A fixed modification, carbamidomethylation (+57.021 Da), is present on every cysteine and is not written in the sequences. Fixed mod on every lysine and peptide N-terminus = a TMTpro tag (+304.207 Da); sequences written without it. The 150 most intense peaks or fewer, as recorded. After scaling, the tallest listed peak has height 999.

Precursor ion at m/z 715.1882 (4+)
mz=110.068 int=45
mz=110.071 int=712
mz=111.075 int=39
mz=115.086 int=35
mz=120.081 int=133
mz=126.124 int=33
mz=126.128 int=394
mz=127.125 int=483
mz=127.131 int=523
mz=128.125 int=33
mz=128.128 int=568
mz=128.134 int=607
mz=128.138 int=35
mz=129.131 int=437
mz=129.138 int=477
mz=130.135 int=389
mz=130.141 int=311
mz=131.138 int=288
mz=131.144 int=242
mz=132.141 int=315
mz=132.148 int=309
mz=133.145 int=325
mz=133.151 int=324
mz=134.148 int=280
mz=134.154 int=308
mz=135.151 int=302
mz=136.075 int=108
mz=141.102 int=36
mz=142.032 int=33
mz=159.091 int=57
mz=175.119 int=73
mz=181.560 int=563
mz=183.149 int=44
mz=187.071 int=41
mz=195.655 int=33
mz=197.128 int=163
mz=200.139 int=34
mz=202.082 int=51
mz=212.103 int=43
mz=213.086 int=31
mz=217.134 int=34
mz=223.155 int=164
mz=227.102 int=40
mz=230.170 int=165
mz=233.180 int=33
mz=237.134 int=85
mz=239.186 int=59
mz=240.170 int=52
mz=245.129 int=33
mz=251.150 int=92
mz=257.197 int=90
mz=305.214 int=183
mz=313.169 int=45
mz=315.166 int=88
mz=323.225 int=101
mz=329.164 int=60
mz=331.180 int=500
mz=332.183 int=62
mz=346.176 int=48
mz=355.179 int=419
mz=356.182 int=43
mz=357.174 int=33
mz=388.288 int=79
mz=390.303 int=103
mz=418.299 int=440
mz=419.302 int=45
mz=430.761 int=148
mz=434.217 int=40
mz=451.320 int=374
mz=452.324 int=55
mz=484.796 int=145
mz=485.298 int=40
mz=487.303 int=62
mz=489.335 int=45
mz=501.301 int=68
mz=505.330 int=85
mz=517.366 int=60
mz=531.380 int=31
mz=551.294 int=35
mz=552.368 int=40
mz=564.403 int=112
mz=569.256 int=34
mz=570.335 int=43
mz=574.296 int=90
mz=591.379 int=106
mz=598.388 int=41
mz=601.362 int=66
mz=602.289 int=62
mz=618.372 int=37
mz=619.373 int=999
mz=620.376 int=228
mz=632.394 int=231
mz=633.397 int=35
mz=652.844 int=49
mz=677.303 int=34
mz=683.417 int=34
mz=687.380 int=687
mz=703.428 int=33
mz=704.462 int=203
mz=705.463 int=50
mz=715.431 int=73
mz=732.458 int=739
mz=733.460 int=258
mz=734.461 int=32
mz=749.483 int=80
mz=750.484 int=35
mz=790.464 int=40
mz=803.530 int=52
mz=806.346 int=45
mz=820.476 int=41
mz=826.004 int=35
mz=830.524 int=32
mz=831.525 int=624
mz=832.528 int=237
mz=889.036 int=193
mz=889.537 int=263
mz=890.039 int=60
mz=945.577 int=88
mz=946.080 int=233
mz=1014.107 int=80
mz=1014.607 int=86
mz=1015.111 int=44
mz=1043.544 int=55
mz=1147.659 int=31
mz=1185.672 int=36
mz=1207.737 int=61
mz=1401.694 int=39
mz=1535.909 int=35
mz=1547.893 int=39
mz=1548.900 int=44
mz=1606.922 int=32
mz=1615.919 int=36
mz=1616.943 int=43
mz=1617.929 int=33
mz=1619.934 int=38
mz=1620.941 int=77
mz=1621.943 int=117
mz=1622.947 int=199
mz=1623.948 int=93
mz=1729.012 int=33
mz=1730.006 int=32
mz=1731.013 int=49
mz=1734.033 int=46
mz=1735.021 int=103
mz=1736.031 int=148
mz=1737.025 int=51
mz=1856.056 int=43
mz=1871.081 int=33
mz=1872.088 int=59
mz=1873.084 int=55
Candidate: ISNIVHISNLVRPFTLGQLK
Estimated probability: 0.99
Other candidates: none
Modified residues: only the fixed ones | Calculated monoisotopic mass: 2856.7199 Da | Mass error: +1.3 ppm | Matched intensity: 68%
Peak assignments: 619.373 b3 | 732.458 b4 | 110.071 imm. H | 831.525 b5 | 128.134 reporter | 128.128 reporter | 127.131 reporter | 127.125 reporter | 129.138 reporter | 418.299 b1 | 129.131 reporter | 126.128 reporter | 130.135 reporter | 451.320 y1 | 133.145 reporter | 133.151 reporter | 132.141 reporter | 130.141 reporter | 132.148 reporter | 134.154 reporter | 135.151 reporter | 131.138 reporter | 134.148 reporter | 889.537 y13(2+) 13C | 733.460 b4 13C | 131.144 reporter | 832.528 b5 13C | 620.376 b3 13C | 704.462 a4 | 889.036 y13(2+) | 305.214 cleaved tag | 223.155 internal-HI-CO | 484.796 b6(2+) | 120.081 imm. F | 564.403 y2 | 591.379 a3 | 390.303 a1 | 251.150 internal-HI | 945.577 y14(2+) | 315.166 internal-SNI | 1014.607 y15(2+) 13C | 505.330 b2 | 237.134 internal-VH | 749.483 y4 | 1014.107 y15(2+) | 601.362 b3-H2O | 1207.737 y8 | 890.039 y13(2+) 13C2 | 452.324 y1 13C | 803.530 a5 | 202.082 internal-SN | 705.463 a4 13C | 1731.013 b13-NH3 | 346.176 internal-PFT | 419.302 b1 13C | 1015.111 y15(2+) 13C2 | 485.298 b6(2+) 13C | 111.075 imm. H 13C | 128.138 reporter | 750.484 y4 13C | 826.004 b12(2+) | 217.134 internal-PF-CO | 126.124 reporter | 245.129 internal-PF | 128.125 reporter | 734.461 b4 13C2 | 1147.659 b18(2+)

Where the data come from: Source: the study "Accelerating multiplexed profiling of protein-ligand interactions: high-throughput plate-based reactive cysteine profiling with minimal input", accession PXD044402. The biological material was derived from Homo sapiens. Protein cleavage by trypsin. Fragmentation was carried out by HCD, with Orbitrap Eclipse as the instrument.